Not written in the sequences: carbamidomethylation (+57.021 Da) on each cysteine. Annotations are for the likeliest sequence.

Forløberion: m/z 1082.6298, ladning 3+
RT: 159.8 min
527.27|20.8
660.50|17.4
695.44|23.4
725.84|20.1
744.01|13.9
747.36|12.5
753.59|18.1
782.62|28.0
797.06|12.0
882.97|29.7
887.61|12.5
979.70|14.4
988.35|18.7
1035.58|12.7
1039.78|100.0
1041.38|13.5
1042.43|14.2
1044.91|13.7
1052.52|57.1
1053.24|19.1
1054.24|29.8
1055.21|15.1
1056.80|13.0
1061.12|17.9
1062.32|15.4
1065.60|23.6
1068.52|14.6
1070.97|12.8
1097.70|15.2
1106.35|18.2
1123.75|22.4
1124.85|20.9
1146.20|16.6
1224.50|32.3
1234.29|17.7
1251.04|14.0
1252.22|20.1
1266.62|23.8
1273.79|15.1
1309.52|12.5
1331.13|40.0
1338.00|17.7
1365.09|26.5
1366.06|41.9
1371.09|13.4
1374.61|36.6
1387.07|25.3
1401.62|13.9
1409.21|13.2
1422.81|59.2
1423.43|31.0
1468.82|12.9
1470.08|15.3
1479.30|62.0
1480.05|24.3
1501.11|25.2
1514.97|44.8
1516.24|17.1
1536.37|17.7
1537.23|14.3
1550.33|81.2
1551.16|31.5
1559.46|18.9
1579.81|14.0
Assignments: 1052.52 (y10), 1123.75 (y11 +A), 1366.06 (y13 +LQ(deam)), 1374.61 (y26++), 1468.82 (b14), 1097.70 (b21++), 1146.20 (b22++ +P), 1331.13 (b25++ +VRN), 1422.81 (b27++ +LA), 1479.30 (b28++ +L), 1514.97 (b29++ +A), 1550.33 (b30++ +A), 1035.58 (y10-NH3), 782.62 (b15-H2O++), 1053.24 (b20-H2O++ or y30-H2O+++), 1273.79 (b24++ or y24-H2O++)
Best match: ALAELPSREGLLSMLLSVLQ(deam)APVRNLALAAK
Confidence: moderate, 70%
Other candidates: n/a
Observed mass: 3244.868 Da

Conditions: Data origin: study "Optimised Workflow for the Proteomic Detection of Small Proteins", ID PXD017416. The biological source of the sample is Bacillus subtilis subsp. subtilis str. 168. Sample conditions: strain: 168 trp+; material: cells; extract: Lys-C digest; method: LTQ Orbitrap Elite, CID. Ion dissociation was performed by CID. Fragments were measured at unit resolution, so match them within 0.5 m/z.